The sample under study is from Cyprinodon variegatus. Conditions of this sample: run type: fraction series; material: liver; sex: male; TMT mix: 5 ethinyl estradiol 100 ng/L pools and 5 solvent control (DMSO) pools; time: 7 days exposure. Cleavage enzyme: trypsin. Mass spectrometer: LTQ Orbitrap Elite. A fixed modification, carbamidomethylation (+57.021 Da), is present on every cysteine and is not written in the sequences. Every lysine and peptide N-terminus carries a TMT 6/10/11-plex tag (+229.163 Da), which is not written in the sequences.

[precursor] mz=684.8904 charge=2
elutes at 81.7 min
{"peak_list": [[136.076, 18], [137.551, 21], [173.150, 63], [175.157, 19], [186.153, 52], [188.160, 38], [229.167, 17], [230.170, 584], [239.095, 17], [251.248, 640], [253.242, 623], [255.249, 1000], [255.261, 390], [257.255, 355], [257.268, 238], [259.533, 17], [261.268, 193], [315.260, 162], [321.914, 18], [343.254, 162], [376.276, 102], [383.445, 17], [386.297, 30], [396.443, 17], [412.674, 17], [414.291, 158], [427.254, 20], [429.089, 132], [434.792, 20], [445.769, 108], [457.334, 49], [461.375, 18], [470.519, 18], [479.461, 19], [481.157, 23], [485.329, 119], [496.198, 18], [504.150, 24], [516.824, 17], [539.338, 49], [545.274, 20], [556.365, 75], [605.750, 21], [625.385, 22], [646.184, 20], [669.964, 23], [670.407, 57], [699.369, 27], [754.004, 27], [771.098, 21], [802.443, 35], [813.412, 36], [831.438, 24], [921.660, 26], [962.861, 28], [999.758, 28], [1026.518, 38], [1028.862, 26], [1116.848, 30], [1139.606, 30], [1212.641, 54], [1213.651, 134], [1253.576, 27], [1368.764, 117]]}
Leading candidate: LAAANCYK
Match confidence: very high, 99%
Also possible: none in contention
Modified residues: only the fixed ones
Theoretical neutral mass: 1367.7637 Da
Precursor error: +1.9 ppm
Bond coverage: 7 of 7
Cleavage: one end was not made by the enzyme
Order not fixed by the main ion series: none
Labelled peaks:
136.076 → imm. Y
230.170 → tag ion
315.260 → a1+
343.254 → b1+
376.276 → y1+
386.297 → a2+
414.291 → b2+
457.334 → a3+
485.329 → b3+
539.338 → y2+
556.365 → b4+
670.407 → b5+
699.369 → y3+
813.412 → y4+
1026.518 → y7+
1368.764 → prec+